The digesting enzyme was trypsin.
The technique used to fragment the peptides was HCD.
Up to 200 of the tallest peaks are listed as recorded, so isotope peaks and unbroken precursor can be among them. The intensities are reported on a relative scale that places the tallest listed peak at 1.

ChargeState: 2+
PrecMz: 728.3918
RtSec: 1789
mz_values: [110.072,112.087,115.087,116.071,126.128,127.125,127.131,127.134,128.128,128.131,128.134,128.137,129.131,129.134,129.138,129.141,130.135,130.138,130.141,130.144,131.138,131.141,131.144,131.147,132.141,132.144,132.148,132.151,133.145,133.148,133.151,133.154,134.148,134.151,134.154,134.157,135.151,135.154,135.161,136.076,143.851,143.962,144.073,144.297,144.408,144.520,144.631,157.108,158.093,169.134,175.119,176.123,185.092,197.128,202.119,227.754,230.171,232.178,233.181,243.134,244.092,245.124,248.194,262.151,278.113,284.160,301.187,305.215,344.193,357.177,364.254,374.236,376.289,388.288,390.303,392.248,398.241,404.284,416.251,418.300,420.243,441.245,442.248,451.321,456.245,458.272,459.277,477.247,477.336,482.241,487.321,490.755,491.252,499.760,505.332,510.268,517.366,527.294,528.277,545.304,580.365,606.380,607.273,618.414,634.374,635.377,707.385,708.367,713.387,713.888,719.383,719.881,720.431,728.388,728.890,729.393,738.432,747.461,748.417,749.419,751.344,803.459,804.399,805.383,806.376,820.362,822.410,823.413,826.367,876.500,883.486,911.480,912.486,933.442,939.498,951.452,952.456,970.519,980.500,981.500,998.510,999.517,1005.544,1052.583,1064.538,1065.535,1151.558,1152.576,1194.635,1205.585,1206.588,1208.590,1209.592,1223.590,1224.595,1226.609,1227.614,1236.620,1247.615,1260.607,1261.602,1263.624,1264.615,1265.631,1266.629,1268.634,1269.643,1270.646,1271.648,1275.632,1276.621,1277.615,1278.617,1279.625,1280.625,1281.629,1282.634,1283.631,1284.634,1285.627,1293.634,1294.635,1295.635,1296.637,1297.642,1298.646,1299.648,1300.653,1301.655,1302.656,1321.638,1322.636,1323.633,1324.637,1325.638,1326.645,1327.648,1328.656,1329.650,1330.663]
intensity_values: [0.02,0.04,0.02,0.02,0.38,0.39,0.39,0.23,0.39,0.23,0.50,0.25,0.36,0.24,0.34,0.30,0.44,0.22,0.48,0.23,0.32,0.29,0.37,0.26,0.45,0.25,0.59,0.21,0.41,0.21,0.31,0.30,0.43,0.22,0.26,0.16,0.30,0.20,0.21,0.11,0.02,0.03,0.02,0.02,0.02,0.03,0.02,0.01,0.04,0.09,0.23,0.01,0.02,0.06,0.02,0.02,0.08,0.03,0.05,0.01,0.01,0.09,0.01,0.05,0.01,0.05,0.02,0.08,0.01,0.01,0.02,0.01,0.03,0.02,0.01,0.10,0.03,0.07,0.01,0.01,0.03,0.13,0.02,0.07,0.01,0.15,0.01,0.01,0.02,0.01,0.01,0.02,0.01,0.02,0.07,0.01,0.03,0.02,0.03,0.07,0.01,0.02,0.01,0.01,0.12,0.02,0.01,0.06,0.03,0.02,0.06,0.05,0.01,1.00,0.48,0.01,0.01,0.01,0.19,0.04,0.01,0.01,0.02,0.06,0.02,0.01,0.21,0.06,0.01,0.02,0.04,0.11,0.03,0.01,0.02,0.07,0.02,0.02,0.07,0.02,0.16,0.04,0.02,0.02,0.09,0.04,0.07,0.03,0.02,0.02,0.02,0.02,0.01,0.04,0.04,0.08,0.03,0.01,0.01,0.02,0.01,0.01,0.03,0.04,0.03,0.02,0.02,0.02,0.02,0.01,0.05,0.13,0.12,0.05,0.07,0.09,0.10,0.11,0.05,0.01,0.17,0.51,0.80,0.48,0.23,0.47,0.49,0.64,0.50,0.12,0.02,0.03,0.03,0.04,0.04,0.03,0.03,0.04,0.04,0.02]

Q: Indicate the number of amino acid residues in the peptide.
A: 10 amino acid residues.

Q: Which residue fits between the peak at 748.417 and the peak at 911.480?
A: A difference of 163.063 is observed; it matches tyrosine (Y), residue mass 163.063.

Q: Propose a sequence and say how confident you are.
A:
1. (tmtpro)-SLENYSPVSR - 0.99

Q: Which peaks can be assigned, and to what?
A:
728.39,p^2
132.15,reporter ion
128.13,reporter ion
728.89,p^2 M+1
130.14,reporter ion
132.14,reporter ion
130.14,reporter ion
134.15,reporter ion
133.15,reporter ion
127.13,reporter ion
127.13,reporter ion
128.13,reporter ion
126.13,reporter ion
131.14,reporter ion
129.13,reporter ion
129.14,reporter ion
131.14,reporter ion
133.15,reporter ion
133.15,reporter ion
135.15,reporter ion
129.14,reporter ion
131.14,reporter ion
134.15,reporter ion
131.15,reporter ion
132.14,reporter ion
128.14,reporter ion
129.13,reporter ion
127.13,reporter ion
128.13,reporter ion
175.12,y1
130.14,reporter ion
134.15,reporter ion
130.14,reporter ion
822.41,y7
132.15,reporter ion
133.15,reporter ion
135.16,reporter ion
135.15,reporter ion
748.42,b4
998.51,b6
134.16,reporter ion
458.27,y4
441.25,y4-NH3
634.37,b3
136.08,immonium Y
911.48,b5
392.25,b1
245.12,y2-NH3
1064.54,y9
305.22,cleaved tag
980.50,b6-H2O
951.45,y8
505.33,b2
545.30,y5
823.41,y7 M+1
719.38,p-H2O^2
805.38,y7-NH3
708.37,y6
284.16,internal SPV
262.15,y2
719.88,p-H2O^2 M+1
999.52,b6 M+1
158.09,y1-NH3
883.49,a5
749.42,b4 M+1
1065.54,y9 M+1
112.09,immonium R-NH3
528.28,y5-NH3
912.49,b5 M+1
970.52,a6
635.38,b3 M+1
981.50,b6-H2O M+1
952.46,y8 M+1
606.38,a3
364.25,a1
477.34,a2
442.25,y4-NH3 M+1
527.29,y5-H2O
804.40,y7-H2O
1194.64,b8
157.11,y1-H2O
344.19,y3-NH3
459.28,y4 M+1
357.18,internal LEN
176.12,y1 M+1
933.44,y8-H2O
729.39,p^2 M+2
487.32,b2-H2O

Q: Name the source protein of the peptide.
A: Cytochrome b-c1 complex subunit 2, mitochondrial (UQCRC2, P22695), residues 51 to 60.